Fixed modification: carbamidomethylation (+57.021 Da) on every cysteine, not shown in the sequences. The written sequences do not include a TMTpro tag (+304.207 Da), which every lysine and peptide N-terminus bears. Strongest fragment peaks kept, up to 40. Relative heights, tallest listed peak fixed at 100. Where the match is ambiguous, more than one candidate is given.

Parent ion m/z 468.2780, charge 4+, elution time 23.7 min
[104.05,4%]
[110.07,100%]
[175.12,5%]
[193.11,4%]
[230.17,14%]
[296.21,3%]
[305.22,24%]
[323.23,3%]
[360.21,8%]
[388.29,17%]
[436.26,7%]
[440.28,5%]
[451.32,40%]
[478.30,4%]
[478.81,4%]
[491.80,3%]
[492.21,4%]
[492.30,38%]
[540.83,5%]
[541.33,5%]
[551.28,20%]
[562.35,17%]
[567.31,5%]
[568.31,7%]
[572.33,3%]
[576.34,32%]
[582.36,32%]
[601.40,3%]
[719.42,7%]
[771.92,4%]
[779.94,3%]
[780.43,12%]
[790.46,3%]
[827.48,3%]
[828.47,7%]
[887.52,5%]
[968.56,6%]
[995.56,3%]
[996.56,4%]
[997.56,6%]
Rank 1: MDKPAHMK [99%]
Elemental formula: C64[13C]21H143N15[15N]6O20S2 | Theoretical neutral mass: 1869.0786 Da | Mass error: +2.3 ppm | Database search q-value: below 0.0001 | Protein: Calcium-dependent secretion activator 2 (Cadps2, Q8BYR5) | Organism: Mus musculus
Fragment matches:
[104.05,4%] [imm M]
[110.07,100%] [imm H]
[175.12,5%] [none]
[193.11,4%] [none]
[230.17,14%] [none]
[296.21,3%] [none]
[305.22,24%] [tag ion]
[323.23,3%] [none]
[360.21,8%] [y(3)++]
[388.29,17%] [none]
[436.26,7%] [b(1)]
[440.28,5%] [none]
[451.32,40%] [y(1)]
[478.30,4%] [none]
[478.81,4%] [none]
[491.80,3%] [none]
[492.21,4%] [none]
[492.30,38%] [b(3)++]
[540.83,5%] [b(4)++]
[541.33,5%] [b(4)++ 13C]
[551.28,20%] [b(2)]
[562.35,17%] [none]
[567.31,5%] [none]
[568.31,7%] [none]
[572.33,3%] [none]
[576.34,32%] [b(5)++]
[582.36,32%] [y(2)]
[601.40,3%] [int. KPA]
[719.42,7%] [y(3)]
[771.92,4%] [none]
[779.94,3%] [none]
[780.43,12%] [none]
[790.46,3%] [y(4)]
[827.48,3%] [none]
[828.47,7%] [none]
[887.52,5%] [y(5)]
[968.56,6%] [none]
[995.56,3%] [none]
[996.56,4%] [none]
[997.56,6%] [none]

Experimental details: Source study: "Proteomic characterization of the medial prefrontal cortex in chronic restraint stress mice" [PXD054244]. The material is from Mus musculus. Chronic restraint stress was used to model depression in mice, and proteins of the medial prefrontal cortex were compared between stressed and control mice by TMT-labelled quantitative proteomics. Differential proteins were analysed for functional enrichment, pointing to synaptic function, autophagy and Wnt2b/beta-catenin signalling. Digestion enzyme: trypsin. Instrument | Orbitrap Fusion Lumos.